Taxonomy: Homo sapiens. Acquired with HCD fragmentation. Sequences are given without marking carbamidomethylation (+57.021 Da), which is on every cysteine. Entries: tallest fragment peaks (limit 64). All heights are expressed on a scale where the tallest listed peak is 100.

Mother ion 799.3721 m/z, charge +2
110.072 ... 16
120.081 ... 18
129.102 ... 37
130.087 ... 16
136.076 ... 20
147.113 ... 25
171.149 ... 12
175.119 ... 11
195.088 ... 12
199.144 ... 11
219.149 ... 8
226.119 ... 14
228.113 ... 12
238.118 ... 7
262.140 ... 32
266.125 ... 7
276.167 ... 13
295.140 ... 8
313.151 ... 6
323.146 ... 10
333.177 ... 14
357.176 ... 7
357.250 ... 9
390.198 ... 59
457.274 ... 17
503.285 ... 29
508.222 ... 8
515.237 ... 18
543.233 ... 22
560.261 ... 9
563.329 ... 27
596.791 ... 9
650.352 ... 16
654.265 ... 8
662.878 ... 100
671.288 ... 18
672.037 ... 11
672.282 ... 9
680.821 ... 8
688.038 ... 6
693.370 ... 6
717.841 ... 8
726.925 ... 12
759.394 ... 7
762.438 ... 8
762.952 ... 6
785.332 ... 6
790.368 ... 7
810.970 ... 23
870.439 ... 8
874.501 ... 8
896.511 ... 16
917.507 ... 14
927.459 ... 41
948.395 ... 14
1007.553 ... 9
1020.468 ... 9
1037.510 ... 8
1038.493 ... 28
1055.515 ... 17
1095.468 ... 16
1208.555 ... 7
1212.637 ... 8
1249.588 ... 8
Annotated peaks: 147.11 y1; 262.14 y2; 333.18 y3; 390.20 y4; 503.29 y5; 650.35 y6; 870.44 y8; 927.46 y9; 1055.52 y10; 596.79 y11²⁺; 1249.59 y12; 717.84 y14²⁺; 543.23 b5; 671.29 b6; 785.33 b8; 948.40 b9; 1095.47 b10; 1208.56 b11; 129.10 y1-H2O; 130.09 y1-NH3; 1038.49 y10-NH3; 680.82 y13-NH3²⁺; 654.27 b6-NH3; 515.24 a5; 790.37 p-H2O²⁺; 195.09 internal GH; 266.13 internal HQ; 323.15 internal QGH; 357.18 internal LGAN[Deamidated]; 110.07 H immonium; 120.08 F immonium; 136.08 Y immonium
Interpretation: YGQGHQGGYFLGAN[Deamidated]K
Match probability: 99%
Theoretical neutral mass: 1596.7321 Da
Error: -1.5 ppm
Share of listed intensity explained: 56%
Bonds covered: 13 of 14
Precursor neutral mass: 1596.730 Da